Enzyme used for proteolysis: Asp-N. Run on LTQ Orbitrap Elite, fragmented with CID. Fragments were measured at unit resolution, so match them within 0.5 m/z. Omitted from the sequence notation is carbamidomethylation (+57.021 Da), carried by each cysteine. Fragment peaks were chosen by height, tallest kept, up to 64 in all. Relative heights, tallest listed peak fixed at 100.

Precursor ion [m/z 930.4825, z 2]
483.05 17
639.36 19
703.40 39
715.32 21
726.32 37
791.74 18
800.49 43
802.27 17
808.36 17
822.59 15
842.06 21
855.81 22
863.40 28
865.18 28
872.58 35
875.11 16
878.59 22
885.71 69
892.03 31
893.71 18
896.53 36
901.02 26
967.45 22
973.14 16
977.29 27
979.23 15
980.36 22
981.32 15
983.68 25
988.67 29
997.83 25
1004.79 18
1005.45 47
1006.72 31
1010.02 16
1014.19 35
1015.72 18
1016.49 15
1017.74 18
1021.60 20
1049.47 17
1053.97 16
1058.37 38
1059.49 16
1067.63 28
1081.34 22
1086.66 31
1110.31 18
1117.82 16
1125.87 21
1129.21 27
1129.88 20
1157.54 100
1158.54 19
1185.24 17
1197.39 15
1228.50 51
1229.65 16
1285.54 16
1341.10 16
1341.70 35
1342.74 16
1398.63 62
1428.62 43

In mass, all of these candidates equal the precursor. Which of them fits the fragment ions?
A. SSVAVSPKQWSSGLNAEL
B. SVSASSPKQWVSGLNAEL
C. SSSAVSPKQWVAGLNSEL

C (SSSAVSPKQWVAGLNSEL). Count the b and y ions that match: 4 for A, 11 for B and 14 for C.

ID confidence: very high
Fragment ions: b11 1157.54, b14 1398.63, b12 1228.50, y13 1428.62, y7 703.40, b10 1058.37, b8-H2O 726.32, b9 872.58, y12 1341.70, y9 988.67, b11 iso1 1158.54, y8 802.27, b13 1285.54, b12 iso1 1229.65, b10 iso1 1059.49, y12 iso1 1342.74